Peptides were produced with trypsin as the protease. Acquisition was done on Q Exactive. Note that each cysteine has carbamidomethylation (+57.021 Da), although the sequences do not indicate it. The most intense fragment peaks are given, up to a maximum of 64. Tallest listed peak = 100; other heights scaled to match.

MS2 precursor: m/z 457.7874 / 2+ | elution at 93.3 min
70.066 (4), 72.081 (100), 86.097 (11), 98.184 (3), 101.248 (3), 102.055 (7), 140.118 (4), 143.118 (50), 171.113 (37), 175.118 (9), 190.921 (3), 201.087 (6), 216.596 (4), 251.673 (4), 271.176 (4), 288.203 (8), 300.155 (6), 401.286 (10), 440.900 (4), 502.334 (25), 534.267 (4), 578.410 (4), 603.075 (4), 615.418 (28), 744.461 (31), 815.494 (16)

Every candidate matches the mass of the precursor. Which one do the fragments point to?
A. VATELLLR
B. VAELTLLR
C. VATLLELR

Answer: B

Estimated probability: 99%
Peak annotations: 72.081 immonium V, 86.097 immonium L/I, 102.055 immonium E, 143.118 a2, 171.113 b2, 175.118 y1, 201.087 internal-AE, 251.673 y4^2, 271.176 y2-NH3, 288.203 y2, 300.155 b3, 401.286 y3, 502.334 y4, 615.418 y5, 744.461 y6, 815.494 y7